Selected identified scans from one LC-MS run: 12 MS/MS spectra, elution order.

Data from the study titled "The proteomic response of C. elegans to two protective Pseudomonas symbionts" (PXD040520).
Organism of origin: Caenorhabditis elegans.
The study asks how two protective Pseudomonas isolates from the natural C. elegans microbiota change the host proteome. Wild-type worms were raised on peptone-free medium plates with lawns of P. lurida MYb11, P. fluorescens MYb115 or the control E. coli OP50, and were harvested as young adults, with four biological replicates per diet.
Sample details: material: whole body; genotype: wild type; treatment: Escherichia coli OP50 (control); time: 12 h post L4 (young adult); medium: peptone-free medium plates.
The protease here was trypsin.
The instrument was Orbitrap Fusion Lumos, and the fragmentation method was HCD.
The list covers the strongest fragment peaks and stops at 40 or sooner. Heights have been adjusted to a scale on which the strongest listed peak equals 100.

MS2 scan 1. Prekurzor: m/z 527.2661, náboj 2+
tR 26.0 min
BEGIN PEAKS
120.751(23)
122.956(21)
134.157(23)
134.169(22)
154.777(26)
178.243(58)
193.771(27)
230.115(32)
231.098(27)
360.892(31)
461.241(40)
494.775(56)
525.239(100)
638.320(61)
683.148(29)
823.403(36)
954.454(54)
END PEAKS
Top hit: VSTQIGSSM[+15.9949]K
ID confidence: 90%
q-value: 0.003
Precursor neutral mass: 1052.518 Da
Labelled peaks:
BEGIN PEAKS
120.751(23) (none)
122.956(21) (none)
134.157(23) (none)
134.169(22) (none)
154.777(26) (none)
178.243(58) (none)
193.771(27) (none)
230.115(32) (none)
231.098(27) (none)
360.892(31) (none)
461.241(40) (none)
494.775(56) (none)
525.239(100) (y5)
638.320(61) (y6)
683.148(29) (none)
823.403(36) (none)
954.454(54) (y9)
END PEAKS

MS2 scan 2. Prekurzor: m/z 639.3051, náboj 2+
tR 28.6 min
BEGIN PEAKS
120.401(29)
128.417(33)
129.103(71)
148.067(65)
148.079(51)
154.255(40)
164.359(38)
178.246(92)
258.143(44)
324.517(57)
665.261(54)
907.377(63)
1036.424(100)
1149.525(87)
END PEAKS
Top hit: KIEEIC[+57.0215]NDEK
ID confidence: 90%
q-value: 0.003
Precursor neutral mass: 1276.596 Da
Labelled peaks:
BEGIN PEAKS
120.401(29) (none)
128.417(33) (none)
129.103(71) (y1-H2O)
148.067(65) (none)
148.079(51) (none)
154.255(40) (none)
164.359(38) (none)
178.246(92) (none)
258.143(44) (y2-H2O)
324.517(57) (none)
665.261(54) (y5)
907.377(63) (y7)
1036.424(100) (y8)
1149.525(87) (y9)
END PEAKS

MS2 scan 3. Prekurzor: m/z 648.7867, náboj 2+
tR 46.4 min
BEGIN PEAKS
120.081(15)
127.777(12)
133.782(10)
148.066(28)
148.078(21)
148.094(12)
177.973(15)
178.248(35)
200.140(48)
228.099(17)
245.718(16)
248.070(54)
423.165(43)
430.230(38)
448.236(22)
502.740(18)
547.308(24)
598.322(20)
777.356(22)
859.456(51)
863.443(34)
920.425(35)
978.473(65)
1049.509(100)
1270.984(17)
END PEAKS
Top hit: SC[+57.0215]ADNTTVLC[+57.0215]R
ID confidence: 99%
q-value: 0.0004
Precursor neutral mass: 1295.559 Da
Labelled peaks:
BEGIN PEAKS
120.081(15) (none)
127.777(12) (none)
133.782(10) (none)
148.066(28) (none)
148.078(21) (none)
148.094(12) (none)
177.973(15) (none)
178.248(35) (none)
200.140(48) (none)
228.099(17) (none)
245.718(16) (none)
248.070(54) (b2)
423.165(43) (none)
430.230(38) (none)
448.236(22) (y3)
502.740(18) (none)
547.308(24) (y4)
598.322(20) (none)
777.356(22) (none)
859.456(51) (none)
863.443(34) (y7)
920.425(35) (none)
978.473(65) (y8)
1049.509(100) (y9)
1270.984(17) (none)
END PEAKS

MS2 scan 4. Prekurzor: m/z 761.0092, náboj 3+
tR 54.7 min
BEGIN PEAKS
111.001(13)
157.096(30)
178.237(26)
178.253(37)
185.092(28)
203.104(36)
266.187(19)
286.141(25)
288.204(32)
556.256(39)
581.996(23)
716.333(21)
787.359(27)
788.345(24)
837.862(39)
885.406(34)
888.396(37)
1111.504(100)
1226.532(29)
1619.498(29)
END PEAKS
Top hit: TTTTTTTTVM[+15.9949]DPESHEDEIR
ID confidence: 90%
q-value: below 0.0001
Precursor neutral mass: 2280.006 Da
Labelled peaks:
BEGIN PEAKS
111.001(13) (none)
157.096(30) (none)
178.237(26) (none)
178.253(37) (none)
185.092(28) (b2-H2O)
203.104(36) (b2)
266.187(19) (none)
286.141(25) (b3-H2O)
288.204(32) (y2)
556.256(39) (y9^2)
581.996(23) (none)
716.333(21) (none)
787.359(27) (y13^2)
788.345(24) (none)
837.862(39) (y14^2)
885.406(34) (y7)
888.396(37) (y15^2)
1111.504(100) (y9)
1226.532(29) (y10)
1619.498(29) (none)
END PEAKS

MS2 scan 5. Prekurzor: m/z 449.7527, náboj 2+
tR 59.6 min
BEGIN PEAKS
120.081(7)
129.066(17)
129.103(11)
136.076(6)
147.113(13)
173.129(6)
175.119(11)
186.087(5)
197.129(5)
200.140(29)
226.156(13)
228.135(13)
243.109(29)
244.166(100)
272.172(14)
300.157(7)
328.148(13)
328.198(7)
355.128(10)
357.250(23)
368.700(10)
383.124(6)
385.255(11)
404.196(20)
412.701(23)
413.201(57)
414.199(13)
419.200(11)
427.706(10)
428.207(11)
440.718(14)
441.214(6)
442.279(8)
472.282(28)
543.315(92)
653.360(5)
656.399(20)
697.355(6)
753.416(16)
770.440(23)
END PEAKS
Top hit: GANIADLPK
ID confidence: 99%
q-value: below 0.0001
Precursor neutral mass: 897.491 Da
Labelled peaks:
BEGIN PEAKS
120.081(7) (none)
129.066(17) (b2)
129.103(11) (y1-H2O)
136.076(6) (none)
147.113(13) (y1)
173.129(6) (none)
175.119(11) (none)
186.087(5) (internal AN)
197.129(5) (none)
200.140(29) (internal NI-CO)
226.156(13) (y2-H2O)
228.135(13) (internal NI)
243.109(29) (b3)
244.166(100) (y2)
272.172(14) (none)
300.157(7) (internal IAD)
328.148(13) (none)
328.198(7) (none)
355.128(10) (none)
357.250(23) (y3)
368.700(10) (none)
383.124(6) (none)
385.255(11) (none)
404.196(20) (none)
412.701(23) (none)
413.201(57) (none)
414.199(13) (internal NIAD)
419.200(11) (none)
427.706(10) (none)
428.207(11) (none)
440.718(14) (none)
441.214(6) (none)
442.279(8) (none)
472.282(28) (y4)
543.315(92) (y5)
653.360(5) (none)
656.399(20) (y6)
697.355(6) (none)
753.416(16) (y7-NH3)
770.440(23) (y7)
END PEAKS

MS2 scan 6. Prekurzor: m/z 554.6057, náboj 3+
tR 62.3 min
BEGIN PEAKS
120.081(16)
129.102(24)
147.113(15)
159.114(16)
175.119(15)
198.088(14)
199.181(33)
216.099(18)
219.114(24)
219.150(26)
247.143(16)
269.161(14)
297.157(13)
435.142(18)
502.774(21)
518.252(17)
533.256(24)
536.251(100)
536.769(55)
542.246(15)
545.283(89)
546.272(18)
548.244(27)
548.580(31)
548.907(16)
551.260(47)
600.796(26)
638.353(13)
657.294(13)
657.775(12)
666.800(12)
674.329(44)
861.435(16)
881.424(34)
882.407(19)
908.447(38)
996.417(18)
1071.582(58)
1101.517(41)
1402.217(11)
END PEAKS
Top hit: GASVFVAQDNHFQNK
ID confidence: 90%
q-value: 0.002
Precursor neutral mass: 1660.795 Da
Labelled peaks:
BEGIN PEAKS
120.081(16) (imm(F))
129.102(24) (y1-H2O)
147.113(15) (y1)
159.114(16) (none)
175.119(15) (none)
198.088(14) (b3-H2O)
199.181(33) (none)
216.099(18) (b3)
219.114(24) (none)
219.150(26) (none)
247.143(16) (none)
269.161(14) (none)
297.157(13) (b4-H2O)
435.142(18) (none)
502.774(21) (none)
518.252(17) (none)
533.256(24) (none)
536.251(100) (none)
536.769(55) (none)
542.246(15) (none)
545.283(89) (none)
546.272(18) (none)
548.244(27) (none)
548.580(31) (none)
548.907(16) (none)
551.260(47) (y9^2)
600.796(26) (y10^2)
638.353(13) (none)
657.294(13) (none)
657.775(12) (none)
666.800(12) (none)
674.329(44) (y11^2)
861.435(16) (none)
881.424(34) (none)
882.407(19) (none)
908.447(38) (none)
996.417(18) (none)
1071.582(58) (none)
1101.517(41) (y9)
1402.217(11) (none)
END PEAKS

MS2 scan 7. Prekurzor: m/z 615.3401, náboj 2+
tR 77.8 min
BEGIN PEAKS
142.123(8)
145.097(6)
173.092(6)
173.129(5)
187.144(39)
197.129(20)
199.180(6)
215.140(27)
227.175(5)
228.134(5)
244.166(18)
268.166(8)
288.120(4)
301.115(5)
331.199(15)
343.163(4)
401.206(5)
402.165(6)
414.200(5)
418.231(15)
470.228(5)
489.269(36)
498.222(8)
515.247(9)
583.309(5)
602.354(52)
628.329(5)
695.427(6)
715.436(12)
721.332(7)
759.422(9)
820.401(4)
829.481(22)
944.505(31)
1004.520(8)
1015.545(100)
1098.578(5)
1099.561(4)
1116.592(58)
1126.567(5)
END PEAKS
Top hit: ITADNIIASSPK
ID confidence: 99%
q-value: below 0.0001
Precursor neutral mass: 1228.666 Da
Labelled peaks:
BEGIN PEAKS
142.123(8) (none)
145.097(6) (internal TA-CO)
173.092(6) (internal TA)
173.129(5) (none)
187.144(39) (a2)
197.129(20) (b2-H2O)
199.180(6) (internal II-CO)
215.140(27) (b2)
227.175(5) (internal II)
228.134(5) (internal NI)
244.166(18) (y2)
268.166(8) (b3-H2O)
288.120(4) (internal TAD)
301.115(5) (internal ADN)
331.199(15) (y3)
343.163(4) (internal DNI)
401.206(5) (b4)
402.165(6) (internal TADN)
414.200(5) (internal ADNI)
418.231(15) (y4)
470.228(5) (none)
489.269(36) (y5)
498.222(8) (b5-NH3)
515.247(9) (b5)
583.309(5) (none)
602.354(52) (y6)
628.329(5) (b6)
695.427(6) (none)
715.436(12) (y7)
721.332(7) (none)
759.422(9) (none)
820.401(4) (none)
829.481(22) (y8)
944.505(31) (y9)
1004.520(8) (none)
1015.545(100) (y10)
1098.578(5) (y11-H2O)
1099.561(4) (y11-NH3)
1116.592(58) (y11)
1126.567(5) (none)
END PEAKS

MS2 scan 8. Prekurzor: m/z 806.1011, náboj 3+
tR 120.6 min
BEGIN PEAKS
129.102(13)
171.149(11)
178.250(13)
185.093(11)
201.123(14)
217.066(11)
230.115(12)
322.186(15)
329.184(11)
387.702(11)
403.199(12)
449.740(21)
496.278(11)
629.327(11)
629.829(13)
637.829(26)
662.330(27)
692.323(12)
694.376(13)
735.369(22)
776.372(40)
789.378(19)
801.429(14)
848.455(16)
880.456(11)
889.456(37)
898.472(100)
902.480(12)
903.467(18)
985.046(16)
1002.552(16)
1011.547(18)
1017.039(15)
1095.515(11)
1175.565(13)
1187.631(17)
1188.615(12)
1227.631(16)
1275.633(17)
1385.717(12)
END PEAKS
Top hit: QTVTQPHVSVTNLLPGTFYSVK
ID confidence: 90%
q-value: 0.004
Precursor neutral mass: 2415.281 Da
Labelled peaks:
BEGIN PEAKS
129.102(13) (y1-H2O)
171.149(11) (none)
178.250(13) (none)
185.093(11) (none)
201.123(14) (none)
217.066(11) (none)
230.115(12) (b2)
322.186(15) (none)
329.184(11) (b3)
387.702(11) (b7-H2O^2)
403.199(12) (internal PGTF)
449.740(21) (y8^2)
496.278(11) (y4)
629.327(11) (none)
629.829(13) (none)
637.829(26) (b12-H2O^2)
662.330(27) (none)
692.323(12) (none)
694.376(13) (b13-H2O^2)
735.369(22) (none)
776.372(40) (none)
789.378(19) (none)
801.429(14) (none)
848.455(16) (none)
880.456(11) (y8-H2O)
889.456(37) (none)
898.472(100) (y8)
902.480(12) (none)
903.467(18) (none)
985.046(16) (none)
1002.552(16) (none)
1011.547(18) (none)
1017.039(15) (none)
1095.515(11) (none)
1175.565(13) (none)
1187.631(17) (none)
1188.615(12) (none)
1227.631(16) (none)
1275.633(17) (b12-NH3)
1385.717(12) (none)
END PEAKS

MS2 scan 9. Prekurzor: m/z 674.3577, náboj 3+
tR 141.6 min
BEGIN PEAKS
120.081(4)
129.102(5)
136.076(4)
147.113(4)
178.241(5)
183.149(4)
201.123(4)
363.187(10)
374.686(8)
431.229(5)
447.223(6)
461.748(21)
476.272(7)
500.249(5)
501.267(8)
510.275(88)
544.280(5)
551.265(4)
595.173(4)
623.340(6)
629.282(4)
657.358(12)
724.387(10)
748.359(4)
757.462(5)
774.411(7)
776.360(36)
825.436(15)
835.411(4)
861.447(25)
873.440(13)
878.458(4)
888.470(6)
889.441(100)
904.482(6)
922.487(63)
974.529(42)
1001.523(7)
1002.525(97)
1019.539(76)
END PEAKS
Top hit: DLDREFLLPPTTFISEK
ID confidence: 99%
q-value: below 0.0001
Precursor neutral mass: 2020.051 Da
Labelled peaks:
BEGIN PEAKS
120.081(4) (imm(F))
129.102(5) (y1-H2O)
136.076(4) (none)
147.113(4) (y1)
178.241(5) (none)
183.149(4) (none)
201.123(4) (a2)
363.187(10) (y3)
374.686(8) (none)
431.229(5) (none)
447.223(6) (internal PTTF)
461.748(21) (y8^2)
476.272(7) (y4)
500.249(5) (b4)
501.267(8) (y9-H2O^2)
510.275(88) (y9^2)
544.280(5) (internal PPTTF)
551.265(4) (none)
595.173(4) (none)
623.340(6) (y5)
629.282(4) (none)
657.358(12) (internal PPTTFI)
724.387(10) (y6)
748.359(4) (a6)
757.462(5) (none)
774.411(7) (none)
776.360(36) (b6)
825.436(15) (y7)
835.411(4) (none)
861.447(25) (a7)
873.440(13) (none)
878.458(4) (none)
888.470(6) (y15-NH3^2)
889.441(100) (b7)
904.482(6) (y8-H2O)
922.487(63) (y8)
974.529(42) (a8)
1001.523(7) (y9-H2O)
1002.525(97) (b8)
1019.539(76) (y9)
END PEAKS

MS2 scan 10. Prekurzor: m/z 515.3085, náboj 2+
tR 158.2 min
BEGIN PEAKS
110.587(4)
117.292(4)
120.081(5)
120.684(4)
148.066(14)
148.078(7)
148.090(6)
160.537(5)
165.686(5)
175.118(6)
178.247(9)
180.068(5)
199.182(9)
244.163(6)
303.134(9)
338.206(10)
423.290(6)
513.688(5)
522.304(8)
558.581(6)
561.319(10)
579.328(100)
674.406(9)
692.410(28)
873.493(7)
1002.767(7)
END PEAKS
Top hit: [-17.0265]-QLLIGTVFR
ID confidence: 99%
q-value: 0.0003
Precursor neutral mass: 1028.602 Da
Labelled peaks:
BEGIN PEAKS
110.587(4) (none)
117.292(4) (none)
120.081(5) (imm(F))
120.684(4) (none)
148.066(14) (none)
148.078(7) (none)
148.090(6) (none)
160.537(5) (none)
165.686(5) (none)
175.118(6) (y1)
178.247(9) (none)
180.068(5) (none)
199.182(9) (none)
244.163(6) (none)
303.134(9) (none)
338.206(10) (b3)
423.290(6) (none)
513.688(5) (none)
522.304(8) (y4)
558.581(6) (none)
561.319(10) (y5-H2O)
579.328(100) (y5)
674.406(9) (y6-H2O)
692.410(28) (y6)
873.493(7) (none)
1002.767(7) (none)
END PEAKS

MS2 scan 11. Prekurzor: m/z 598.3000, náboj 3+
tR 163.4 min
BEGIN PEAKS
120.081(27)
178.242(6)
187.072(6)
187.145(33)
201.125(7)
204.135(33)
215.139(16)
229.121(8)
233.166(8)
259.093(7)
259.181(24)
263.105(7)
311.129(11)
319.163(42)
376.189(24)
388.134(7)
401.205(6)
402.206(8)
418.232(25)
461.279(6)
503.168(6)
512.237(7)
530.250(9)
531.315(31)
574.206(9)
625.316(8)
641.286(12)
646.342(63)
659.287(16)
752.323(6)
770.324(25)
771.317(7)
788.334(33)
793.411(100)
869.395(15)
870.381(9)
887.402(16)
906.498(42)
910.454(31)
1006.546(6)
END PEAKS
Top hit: TLADEEEVLFDLVDGK
ID confidence: 99%
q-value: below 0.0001
Precursor neutral mass: 1791.878 Da
Labelled peaks:
BEGIN PEAKS
120.081(27) (imm(F))
178.242(6) (none)
187.072(6) (internal AD)
187.145(33) (a2)
201.125(7) (internal EV-CO)
204.135(33) (y2)
215.139(16) (b2)
229.121(8) (internal EV)
233.166(8) (none)
259.093(7) (internal EE)
259.181(24) (none)
263.105(7) (internal FD)
311.129(11) (none)
319.163(42) (y3)
376.189(24) (internal LFD)
388.134(7) (internal EEE)
401.205(6) (b4)
402.206(8) (none)
418.232(25) (y4)
461.279(6) (none)
503.168(6) (none)
512.237(7) (b5-H2O)
530.250(9) (b5)
531.315(31) (y5)
574.206(9) (none)
625.316(8) (none)
641.286(12) (none)
646.342(63) (y6)
659.287(16) (b6)
752.323(6) (none)
770.324(25) (b7-H2O)
771.317(7) (none)
788.334(33) (b7)
793.411(100) (y7)
869.395(15) (b8-H2O)
870.381(9) (none)
887.402(16) (b8)
906.498(42) (y8)
910.454(31) (none)
1006.546(6) (none)
END PEAKS

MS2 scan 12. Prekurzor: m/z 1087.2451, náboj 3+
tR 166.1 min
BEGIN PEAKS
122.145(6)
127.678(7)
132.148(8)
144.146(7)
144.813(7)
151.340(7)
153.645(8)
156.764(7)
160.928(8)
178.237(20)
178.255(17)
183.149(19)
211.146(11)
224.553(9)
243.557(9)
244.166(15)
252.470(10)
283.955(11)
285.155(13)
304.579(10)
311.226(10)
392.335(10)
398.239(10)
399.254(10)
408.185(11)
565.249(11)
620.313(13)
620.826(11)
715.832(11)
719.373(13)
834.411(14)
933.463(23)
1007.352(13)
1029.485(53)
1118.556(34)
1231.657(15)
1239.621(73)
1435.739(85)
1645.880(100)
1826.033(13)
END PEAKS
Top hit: KFTNEVDVGQIGINVPIPVPLPMFSFTGSR
ID confidence: 90%
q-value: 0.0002
Precursor neutral mass: 3258.713 Da
Labelled peaks:
BEGIN PEAKS
122.145(6) (none)
127.678(7) (none)
132.148(8) (none)
144.146(7) (none)
144.813(7) (none)
151.340(7) (none)
153.645(8) (none)
156.764(7) (none)
160.928(8) (none)
178.237(20) (none)
178.255(17) (none)
183.149(19) (internal PI-CO)
211.146(11) (internal PI)
224.553(9) (none)
243.557(9) (none)
244.166(15) (none)
252.470(10) (none)
283.955(11) (none)
285.155(13) (internal VGQ)
304.579(10) (none)
311.226(10) (none)
392.335(10) (none)
398.239(10) (internal VGQI)
399.254(10) (none)
408.185(11) (none)
565.249(11) (none)
620.313(13) (b5)
620.826(11) (none)
715.832(11) (none)
719.373(13) (b6)
834.411(14) (b7)
933.463(23) (b8)
1007.352(13) (none)
1029.485(53) (y9)
1118.556(34) (b10)
1231.657(15) (none)
1239.621(73) (y11)
1435.739(85) (y13)
1645.880(100) (y15)
1826.033(13) (none)
END PEAKS